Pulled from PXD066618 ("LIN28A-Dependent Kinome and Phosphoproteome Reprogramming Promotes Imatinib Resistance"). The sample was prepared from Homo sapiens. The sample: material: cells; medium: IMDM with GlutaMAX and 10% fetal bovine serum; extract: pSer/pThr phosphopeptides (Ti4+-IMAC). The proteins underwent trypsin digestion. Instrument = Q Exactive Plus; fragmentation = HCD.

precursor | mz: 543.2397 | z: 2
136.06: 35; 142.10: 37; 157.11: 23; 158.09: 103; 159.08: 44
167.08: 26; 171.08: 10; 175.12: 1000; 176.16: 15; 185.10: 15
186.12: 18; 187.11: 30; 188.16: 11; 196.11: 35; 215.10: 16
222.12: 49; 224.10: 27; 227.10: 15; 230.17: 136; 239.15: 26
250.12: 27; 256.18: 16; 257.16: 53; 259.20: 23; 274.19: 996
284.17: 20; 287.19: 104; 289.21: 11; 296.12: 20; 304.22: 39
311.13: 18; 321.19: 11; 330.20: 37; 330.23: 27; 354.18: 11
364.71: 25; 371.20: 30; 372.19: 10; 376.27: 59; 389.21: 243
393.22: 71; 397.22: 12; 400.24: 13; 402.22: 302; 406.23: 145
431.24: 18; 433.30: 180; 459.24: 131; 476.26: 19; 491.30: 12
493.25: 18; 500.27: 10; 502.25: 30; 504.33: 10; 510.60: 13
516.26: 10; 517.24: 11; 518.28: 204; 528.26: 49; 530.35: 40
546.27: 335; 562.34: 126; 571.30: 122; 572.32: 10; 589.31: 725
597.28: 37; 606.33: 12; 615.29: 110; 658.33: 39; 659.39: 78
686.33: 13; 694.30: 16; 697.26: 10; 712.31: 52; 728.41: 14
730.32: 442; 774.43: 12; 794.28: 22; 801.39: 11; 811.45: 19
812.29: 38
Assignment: (+229.16)-GDGSC(+47.98)DVR
Confidence in the match: 0.90
Chemical formula: C37[13C]4H69N12[15N]O19S | Bonds covered: 7 of 7 | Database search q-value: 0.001 | Neutral mass: 1084.465 Da | Order not fixed by the main ion series: none
What each peak is: 175.12 = y(1) | 274.19 = y(2) | 389.21 = y(3) | 287.19 = b(1) | 402.22 = b(2) | 459.24 = b(3) | 546.27 = b(4) | 697.26 = b(5) | 812.29 = b(6) | 157.11 = y(1)-H2O | 158.09 = y(1)-NH3 | 256.18 = y(2)-H2O | 257.16 = y(2)-NH3 | 371.20 = y(3)-H2O | 372.19 = y(3)-NH3 | 528.26 = b(4)-H2O | 794.28 = b(6)-H2O | 259.20 = a(1) | 431.24 = a(3) | 518.28 = a(4) | 187.11 = internal-DV-CO | 215.10 = internal-DV | 230.17 = whole tag